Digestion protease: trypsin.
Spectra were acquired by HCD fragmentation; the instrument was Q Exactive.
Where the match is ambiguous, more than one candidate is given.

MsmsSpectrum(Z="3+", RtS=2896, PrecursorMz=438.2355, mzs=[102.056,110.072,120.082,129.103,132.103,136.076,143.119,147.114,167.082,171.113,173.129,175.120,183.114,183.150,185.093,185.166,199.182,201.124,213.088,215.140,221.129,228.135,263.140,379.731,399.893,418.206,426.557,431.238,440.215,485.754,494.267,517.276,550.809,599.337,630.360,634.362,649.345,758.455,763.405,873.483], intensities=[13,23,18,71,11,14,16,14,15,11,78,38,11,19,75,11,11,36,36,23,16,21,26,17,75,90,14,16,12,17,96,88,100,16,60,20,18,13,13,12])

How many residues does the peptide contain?
The peptide has 11 residues.

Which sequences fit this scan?
DPLNDKLVNER
P(correct): 99%

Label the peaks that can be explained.
mz,ion
102.056,imm(E)
175.120,y1
185.093,a2
213.088,b2
228.135,int(LN)
379.731,y6^2
399.893,y10^3
418.206,y3
440.215,b4
485.754,y8-17^2
494.267,y8^2
517.276,y4
550.809,y9^2
599.337,y10^2
630.360,y5
758.455,y6
873.483,y7